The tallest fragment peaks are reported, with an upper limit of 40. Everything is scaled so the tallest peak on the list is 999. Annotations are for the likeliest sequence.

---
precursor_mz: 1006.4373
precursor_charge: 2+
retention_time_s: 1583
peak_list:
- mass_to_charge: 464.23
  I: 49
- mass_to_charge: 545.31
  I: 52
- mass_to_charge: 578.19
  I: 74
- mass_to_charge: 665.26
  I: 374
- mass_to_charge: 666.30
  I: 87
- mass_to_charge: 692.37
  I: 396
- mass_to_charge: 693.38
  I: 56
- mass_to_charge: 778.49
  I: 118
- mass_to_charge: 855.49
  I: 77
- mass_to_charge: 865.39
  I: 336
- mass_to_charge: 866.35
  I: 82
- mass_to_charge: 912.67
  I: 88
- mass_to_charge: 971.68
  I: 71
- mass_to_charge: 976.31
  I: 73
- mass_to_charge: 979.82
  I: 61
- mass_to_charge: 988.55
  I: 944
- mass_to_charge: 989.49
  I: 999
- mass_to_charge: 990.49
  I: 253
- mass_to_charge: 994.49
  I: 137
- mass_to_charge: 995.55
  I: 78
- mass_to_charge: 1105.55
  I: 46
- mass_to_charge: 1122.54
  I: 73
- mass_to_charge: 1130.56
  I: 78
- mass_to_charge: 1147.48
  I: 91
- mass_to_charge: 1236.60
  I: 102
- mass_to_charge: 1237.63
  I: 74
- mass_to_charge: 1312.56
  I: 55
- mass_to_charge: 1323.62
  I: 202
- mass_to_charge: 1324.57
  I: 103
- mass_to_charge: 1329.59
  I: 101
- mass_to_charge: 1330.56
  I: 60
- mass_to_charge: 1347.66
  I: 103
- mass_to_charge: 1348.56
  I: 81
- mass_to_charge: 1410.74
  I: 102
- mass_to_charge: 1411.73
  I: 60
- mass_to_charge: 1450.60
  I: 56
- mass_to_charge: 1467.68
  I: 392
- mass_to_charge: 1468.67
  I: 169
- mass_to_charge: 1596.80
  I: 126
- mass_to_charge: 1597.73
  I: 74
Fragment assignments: 464.23 y4, 578.19 y5 +N, 665.26 y6 +S, 778.49 y7 +L, 865.39 y8 +S, 994.49 y9 +E, 1122.54 y10 +Q, 1236.60 y11 +N, 1323.62 y12 +S, 1410.74 y13 +S, 1467.68 y14 +G, 1596.80 y15 +E, 855.49 y16^2 +L, 912.67 y17^2 +N, 545.31 b5, 1147.48 b11, 1347.66 b13 +SL, 976.31 y9-H2O, 1105.55 y10-NH3, 1450.60 y14-NH3, 1130.56 b11-NH3, 1329.59 b13-H2O, 666.30 y6 M+1, 866.35 y8 M+1, 995.55 y9 M+1, 1237.63 y11 M+1, 1324.57 y12 M+1, 1348.56 b13 M+1, 1411.73 y13 M+1, 1468.67 y14 M+1, 1597.73 y15 M+1
Interpretation: TSNLEGSSNQESLSNDSDK
Match probability: 99%
Precursor mass error: -0.7 ppm
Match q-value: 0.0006
Protein match: DUF2953 domain-containing protein (SAMN02745229_02234, A0A1M5ZFW6)
Protein's organism: Butyrivibrio fibrisolvens
Residues the ladder does not order: T1-S2, D16-K19

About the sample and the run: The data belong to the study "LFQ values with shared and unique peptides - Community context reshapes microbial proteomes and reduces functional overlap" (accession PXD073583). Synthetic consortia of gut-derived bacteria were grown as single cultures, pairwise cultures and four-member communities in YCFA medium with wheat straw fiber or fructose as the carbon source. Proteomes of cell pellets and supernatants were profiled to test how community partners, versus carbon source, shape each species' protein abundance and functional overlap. Cell pellets sonicated, proteins separated by SDS-PAGE with in-gel digestion, or S-Trap plus basic pH reversed-phase fractionation for pairwise pellets; supernatants enriched with StrataClean beads then gel. C18 nanoLC, CID data-dependent MS/MS on LTQ Orbitrap, Velos Pro or Elite. Recorded for this sample: medium: YCFA medium. Peptides were generated by digestion with trypsin. Dissociation method: CID. Fragment tolerance: 0.5 m/z.